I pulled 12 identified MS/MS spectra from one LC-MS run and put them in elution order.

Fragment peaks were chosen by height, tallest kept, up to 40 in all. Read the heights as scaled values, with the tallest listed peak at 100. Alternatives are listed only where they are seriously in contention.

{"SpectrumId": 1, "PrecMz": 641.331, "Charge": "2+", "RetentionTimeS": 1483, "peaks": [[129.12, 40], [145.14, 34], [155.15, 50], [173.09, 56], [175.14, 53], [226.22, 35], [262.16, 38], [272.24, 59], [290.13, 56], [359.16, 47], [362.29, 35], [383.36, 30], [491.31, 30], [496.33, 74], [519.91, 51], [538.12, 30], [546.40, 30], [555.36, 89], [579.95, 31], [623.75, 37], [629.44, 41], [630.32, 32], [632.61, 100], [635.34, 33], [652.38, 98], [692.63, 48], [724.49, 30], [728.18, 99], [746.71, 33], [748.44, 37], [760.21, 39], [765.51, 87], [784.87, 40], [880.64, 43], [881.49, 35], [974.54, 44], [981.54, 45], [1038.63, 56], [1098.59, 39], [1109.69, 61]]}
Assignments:
- a2, 145.14
- b2-H2O, 155.15
- b2, 173.09
- y1, 175.14
- b3-H2O, 226.22
- y2, 272.24
- y3, 359.16
- y7 2+, 383.36
- y9 2+, 491.31
- y4, 496.33
- y10 2+, 519.91
- y11 2+, 555.36
- p-H2O 2+, 632.61
- y6, 652.38
- y7, 765.51
- y8, 880.64
- y9, 981.54
- y10, 1038.63
- y11, 1109.69
Peptide: ATAGTDLGVHSPR
Conf.: almost certain, 99%
Alternatives: nothing close

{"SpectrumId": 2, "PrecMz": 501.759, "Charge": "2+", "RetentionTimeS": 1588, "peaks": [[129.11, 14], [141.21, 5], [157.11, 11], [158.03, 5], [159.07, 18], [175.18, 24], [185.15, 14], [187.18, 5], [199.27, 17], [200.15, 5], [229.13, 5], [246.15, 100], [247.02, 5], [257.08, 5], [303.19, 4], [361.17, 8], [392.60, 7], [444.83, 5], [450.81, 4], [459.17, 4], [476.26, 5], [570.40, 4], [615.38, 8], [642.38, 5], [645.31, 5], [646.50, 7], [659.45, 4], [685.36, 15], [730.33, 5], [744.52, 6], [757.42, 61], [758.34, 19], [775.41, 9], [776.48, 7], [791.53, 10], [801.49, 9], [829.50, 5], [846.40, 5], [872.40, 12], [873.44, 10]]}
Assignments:
- y1-H2O or a2, 157.11
- immonium W, 159.07
- y1, 175.18
- b2, 185.15
- y2-NH3, 229.13
- y2, 246.15
- y3, 361.17
- y4-NH3, 459.17
- y4, 476.26
- y5-NH3, 615.38
- b5, 642.38
- b6, 757.42
- b6 iso1, 758.34
- y6-NH3, 801.49
- y7-NH3, 872.40
Peptide: LAWRDDAR
Conf.: almost certain, 99%
Alternatives: nothing close

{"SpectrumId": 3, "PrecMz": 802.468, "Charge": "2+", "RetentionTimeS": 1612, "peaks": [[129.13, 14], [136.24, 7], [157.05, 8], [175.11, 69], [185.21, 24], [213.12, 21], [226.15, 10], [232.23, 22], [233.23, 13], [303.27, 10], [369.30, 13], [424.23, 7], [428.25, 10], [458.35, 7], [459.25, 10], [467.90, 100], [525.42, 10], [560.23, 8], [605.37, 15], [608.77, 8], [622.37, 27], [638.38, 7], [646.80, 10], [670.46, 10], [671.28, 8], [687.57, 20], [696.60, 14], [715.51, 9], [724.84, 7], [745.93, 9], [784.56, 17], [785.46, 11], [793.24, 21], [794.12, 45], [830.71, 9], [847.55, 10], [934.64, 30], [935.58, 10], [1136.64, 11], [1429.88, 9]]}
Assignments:
- y1-H2O, 157.05
- y1, 175.11
- a2, 185.21
- b2, 213.12
- b4, 369.30
- y7 2+, 424.23
- y3, 428.25
- y8 2+, 467.90
- y4 or y9 2+, 525.42
- y5-NH3, 605.37
- y5, 622.37
- y12 2+, 646.80
- b7, 670.46
- y13-H2O 2+, 687.57
- y13 2+, 696.60
- b14 2+, 715.51
- y14 2+, 745.93
- p-H2O 2+, 793.24
- y7, 847.55
- y8, 934.64
- y8 iso1, 935.58
- y10, 1136.64
- b14, 1429.88
Peptide: LVVGVSDSPKPPPRR
Conf.: almost certain, 99%
Alternatives: nothing close

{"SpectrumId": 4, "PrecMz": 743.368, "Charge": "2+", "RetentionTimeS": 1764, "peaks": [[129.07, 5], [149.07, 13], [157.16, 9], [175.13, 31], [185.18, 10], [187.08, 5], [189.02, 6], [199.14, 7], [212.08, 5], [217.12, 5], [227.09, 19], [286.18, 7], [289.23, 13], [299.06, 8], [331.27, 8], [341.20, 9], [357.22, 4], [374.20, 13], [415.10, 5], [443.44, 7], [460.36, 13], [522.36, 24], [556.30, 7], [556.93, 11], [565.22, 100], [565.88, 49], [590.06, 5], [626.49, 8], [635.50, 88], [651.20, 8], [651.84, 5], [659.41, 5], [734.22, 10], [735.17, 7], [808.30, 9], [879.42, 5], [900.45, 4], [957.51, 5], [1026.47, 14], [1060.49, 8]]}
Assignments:
- a2 or y1-H2O, 157.16
- y1, 175.13
- b2, 185.18
- y2, 331.27
- b4, 357.22
- y3, 460.36
- y9-H2O 2+, 556.30
- y9 2+, 565.22
- y5-NH3, 659.41
- p-H2O 2+, 734.22
- b9-H2O, 879.42
- y7-H2O, 900.45
- b10, 1026.47
Peptide: ALGDPNELSEERR
Conf.: highly likely, 90%
Alternatives: nothing close

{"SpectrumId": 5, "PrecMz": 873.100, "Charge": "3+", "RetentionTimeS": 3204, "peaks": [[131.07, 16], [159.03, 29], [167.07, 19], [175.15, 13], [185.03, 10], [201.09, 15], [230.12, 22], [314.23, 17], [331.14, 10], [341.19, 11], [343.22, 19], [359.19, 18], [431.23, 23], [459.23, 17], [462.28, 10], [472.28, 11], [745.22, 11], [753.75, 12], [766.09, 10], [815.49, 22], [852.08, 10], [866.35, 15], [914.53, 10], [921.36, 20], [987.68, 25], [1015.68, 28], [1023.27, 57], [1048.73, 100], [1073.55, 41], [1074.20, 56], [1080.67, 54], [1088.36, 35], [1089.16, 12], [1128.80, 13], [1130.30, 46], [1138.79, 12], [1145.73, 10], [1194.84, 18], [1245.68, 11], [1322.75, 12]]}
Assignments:
- a2, 131.07
- b2, 159.03
- y1, 175.15
- b3, 230.12
- a4, 331.14
- b4-H2O, 341.19
- y3, 343.22
- b4, 359.19
- y4 or b5, 472.28
- b15 2+, 745.22
- y14 2+, 766.09
- y7, 815.49
- y16 2+, 866.35
- y8, 914.53
- y18 2+, 987.68
- y9, 1015.68
- y19 2+, 1023.27
- y20 2+ or b21 2+, 1073.55
- y10, 1128.80
- y21 2+, 1130.30
- y22 2+, 1194.84
- y12, 1322.75
Peptide: SAAELTADQAEHAGHITVTEIEPAR
Conf.: almost certain, 99%
Alternatives: nothing close

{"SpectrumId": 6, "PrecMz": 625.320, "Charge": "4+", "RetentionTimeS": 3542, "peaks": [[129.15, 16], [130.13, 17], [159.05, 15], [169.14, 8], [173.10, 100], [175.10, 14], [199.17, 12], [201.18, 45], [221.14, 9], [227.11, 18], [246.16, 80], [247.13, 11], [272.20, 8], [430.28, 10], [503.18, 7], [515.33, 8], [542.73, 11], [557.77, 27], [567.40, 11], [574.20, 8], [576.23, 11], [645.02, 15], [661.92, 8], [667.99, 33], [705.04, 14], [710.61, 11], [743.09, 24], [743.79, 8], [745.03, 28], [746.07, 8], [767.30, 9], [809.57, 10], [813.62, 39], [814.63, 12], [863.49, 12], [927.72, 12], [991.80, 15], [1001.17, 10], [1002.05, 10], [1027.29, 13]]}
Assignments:
- a2, 173.10
- y1, 175.10
- b2, 201.18
- y2, 246.16
- b3, 272.20
- y11 3+, 430.28
- y5, 515.33
- y14 3+, 542.73
- y11 2+, 645.02
- y17 3+, 667.99
- y19 3+, 743.09
- y13 2+, 745.03
- y14 2+, 813.62
- y16 2+, 927.72
- y17 2+, 1001.17
Peptide: TVAPEFEVHSLHGYFLRPGDAR
Conf.: almost certain, 99%
Alternatives: nothing close

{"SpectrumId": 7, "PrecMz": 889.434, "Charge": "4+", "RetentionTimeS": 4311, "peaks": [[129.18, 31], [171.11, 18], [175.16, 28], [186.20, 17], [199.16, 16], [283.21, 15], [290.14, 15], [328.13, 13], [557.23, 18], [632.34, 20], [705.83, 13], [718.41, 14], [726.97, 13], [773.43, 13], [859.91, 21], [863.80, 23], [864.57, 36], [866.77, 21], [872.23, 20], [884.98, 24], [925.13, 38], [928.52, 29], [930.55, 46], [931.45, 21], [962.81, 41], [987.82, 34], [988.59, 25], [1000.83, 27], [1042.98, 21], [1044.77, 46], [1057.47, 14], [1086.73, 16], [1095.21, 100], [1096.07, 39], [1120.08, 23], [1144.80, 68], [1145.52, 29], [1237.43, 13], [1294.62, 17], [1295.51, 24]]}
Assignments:
- a2, 171.11
- y1, 175.16
- b2, 199.16
- y2, 290.14
- b5, 557.23
- y13 2+, 773.43
- y23 3+, 863.80
- y25 3+, 925.13
- y16 2+, 930.55
- y26 3+, 962.81
- y17 2+, 987.82
- y28 3+, 1042.98
- y18 2+, 1044.77
- y9, 1057.47
- y19 2+, 1095.21
- y20 2+, 1144.80
- y22 2+, 1237.43
- y23 2+, 1294.62
Peptide: TPDDQILALDGKVTLDENAGFRQPGHAEFEDR
Conf.: almost certain, 99%
Alternatives: nothing close

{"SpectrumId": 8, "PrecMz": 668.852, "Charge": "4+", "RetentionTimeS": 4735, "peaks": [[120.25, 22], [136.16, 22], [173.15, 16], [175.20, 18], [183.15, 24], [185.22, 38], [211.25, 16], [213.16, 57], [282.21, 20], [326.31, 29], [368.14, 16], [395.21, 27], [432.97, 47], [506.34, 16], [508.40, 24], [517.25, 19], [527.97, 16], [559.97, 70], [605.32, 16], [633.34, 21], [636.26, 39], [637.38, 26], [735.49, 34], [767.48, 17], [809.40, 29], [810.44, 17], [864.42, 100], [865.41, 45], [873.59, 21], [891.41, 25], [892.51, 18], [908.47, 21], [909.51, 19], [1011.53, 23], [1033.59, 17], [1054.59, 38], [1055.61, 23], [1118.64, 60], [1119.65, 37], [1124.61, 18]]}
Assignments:
- immonium F, 120.25
- immonium Y, 136.16
- b3, 282.21
- b4, 395.21
- b5, 508.40
- y10 2+, 559.97
- y5, 605.32
- y11 2+, 633.34
- b6, 636.26
- b7, 735.49
- y7, 809.40
- y7 iso1, 810.44
- y17-H2O 2+, 873.59
- y8-NH3 or b9-H2O, 891.41
- y8, 908.47
- y10, 1118.64
- y10 iso1, 1119.65
Peptide: SGHIIQVSSIGGISAFPLVGM[Oxidation]YHASK
Conf.: highly likely, 90%
Alternatives: nothing close

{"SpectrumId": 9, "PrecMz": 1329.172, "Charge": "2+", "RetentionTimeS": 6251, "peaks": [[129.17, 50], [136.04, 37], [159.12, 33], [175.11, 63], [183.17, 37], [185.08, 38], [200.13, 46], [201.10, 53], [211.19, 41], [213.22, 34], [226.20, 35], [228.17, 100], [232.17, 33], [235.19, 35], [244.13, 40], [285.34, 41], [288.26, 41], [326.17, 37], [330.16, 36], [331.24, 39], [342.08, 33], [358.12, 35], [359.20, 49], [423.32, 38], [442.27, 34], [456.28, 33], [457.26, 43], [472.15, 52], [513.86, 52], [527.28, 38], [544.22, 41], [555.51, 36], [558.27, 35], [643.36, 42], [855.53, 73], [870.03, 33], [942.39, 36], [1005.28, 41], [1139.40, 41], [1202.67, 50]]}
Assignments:
- immonium Y, 136.04
- immonium W, 159.12
- y1, 175.11
- a2, 200.13
- b2, 228.17
- b4, 456.28
- y4, 457.26
- y5, 544.22
- y8, 855.53
- y11, 1202.67
Peptide: INLDEIDGYVWHAYLPTISPGQR
Conf.: highly likely, 90%
Alternatives: nothing close

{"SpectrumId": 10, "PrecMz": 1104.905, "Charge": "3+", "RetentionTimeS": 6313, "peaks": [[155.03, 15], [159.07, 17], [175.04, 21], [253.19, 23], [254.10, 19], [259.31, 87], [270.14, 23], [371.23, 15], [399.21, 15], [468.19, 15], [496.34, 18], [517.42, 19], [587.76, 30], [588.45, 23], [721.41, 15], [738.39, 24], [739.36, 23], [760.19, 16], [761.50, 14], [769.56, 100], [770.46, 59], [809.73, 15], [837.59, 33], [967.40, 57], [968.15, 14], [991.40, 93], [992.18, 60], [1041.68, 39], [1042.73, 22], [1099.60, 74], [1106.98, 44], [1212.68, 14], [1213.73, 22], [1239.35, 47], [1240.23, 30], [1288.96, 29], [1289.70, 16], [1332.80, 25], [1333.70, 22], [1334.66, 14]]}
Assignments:
- immonium W, 159.07
- y1, 175.04
- b2-NH3, 253.19
- y3 2+, 259.31
- b2, 270.14
- a3, 371.23
- b3, 399.21
- a4 or b8 2+, 468.19
- b4 or b9 2+, 496.34
- y3, 517.42
- y9 2+, 587.76
- b6-NH3, 721.41
- b6, 738.39
- y12 2+, 769.56
- b7, 837.59
- b9 or y16 2+, 991.40
- b12, 1332.80
- b12 iso1, 1333.70
Peptide: LREPLEVPGLLDVQTDSFEWLVGSDRWR
Conf.: highly likely, 90%
Alternatives: nothing close

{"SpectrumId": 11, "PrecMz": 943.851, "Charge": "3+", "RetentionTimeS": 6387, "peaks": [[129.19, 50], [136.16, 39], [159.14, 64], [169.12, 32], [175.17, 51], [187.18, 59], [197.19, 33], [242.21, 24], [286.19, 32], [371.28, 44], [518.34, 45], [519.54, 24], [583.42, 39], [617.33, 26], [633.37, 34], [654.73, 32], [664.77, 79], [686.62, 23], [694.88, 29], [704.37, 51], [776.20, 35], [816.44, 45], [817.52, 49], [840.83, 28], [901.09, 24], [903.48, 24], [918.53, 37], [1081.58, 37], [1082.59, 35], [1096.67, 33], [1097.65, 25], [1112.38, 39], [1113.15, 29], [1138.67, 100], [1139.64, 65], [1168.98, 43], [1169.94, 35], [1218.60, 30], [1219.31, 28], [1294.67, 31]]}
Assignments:
- immonium Y, 136.16
- a2, 159.14
- b2-H2O, 169.12
- y1, 175.17
- b2, 187.18
- b3, 286.19
- y4, 518.34
- y5, 633.37
- y6, 704.37
- y23 3+, 816.44
- y7, 817.52
- y8, 918.53
- y9, 1081.58
- y10, 1138.67
- y10 iso1, 1139.64
- y12, 1294.67
Peptide: SVVPPSPKPVLSYLAGVGYTLADLTER
Conf.: highly likely, 90%
Alternatives: nothing close

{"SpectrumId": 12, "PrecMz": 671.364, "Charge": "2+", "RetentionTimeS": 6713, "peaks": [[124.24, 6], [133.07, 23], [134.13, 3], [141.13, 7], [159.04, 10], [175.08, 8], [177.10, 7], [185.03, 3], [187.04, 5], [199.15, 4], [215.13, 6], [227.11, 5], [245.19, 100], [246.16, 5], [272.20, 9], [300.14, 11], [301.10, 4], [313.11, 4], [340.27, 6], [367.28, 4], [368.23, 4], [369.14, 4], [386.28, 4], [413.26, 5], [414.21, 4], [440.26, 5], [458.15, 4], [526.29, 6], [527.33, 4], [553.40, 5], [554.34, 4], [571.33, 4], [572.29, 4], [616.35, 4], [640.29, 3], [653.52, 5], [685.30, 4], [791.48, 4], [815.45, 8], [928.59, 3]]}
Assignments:
- immonium W, 159.04
- y2-H2O, 227.11
- y2, 245.19
- a2, 272.20
- b2, 300.14
- y3-H2O, 340.27
- b3, 413.26
- b5-H2O, 553.40
- b5, 571.33
- y6-H2O, 640.29
Peptide: LWLSALWGGLPE
Conf.: highly likely, 90%
Alternatives: nothing close

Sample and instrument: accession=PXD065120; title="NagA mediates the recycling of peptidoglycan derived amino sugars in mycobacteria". Material from Mycolicibacterium smegmatis was analysed. Conditions of this sample: material: whole cells; medium: Middlebrook 7H9; time: mid-exponential phase (OD600 0.8); genotype: wild type. Digested with trypsin. These spectra were measured on Orbitrap Fusion. Fragments were measured at unit resolution, so match them within 0.5 m/z.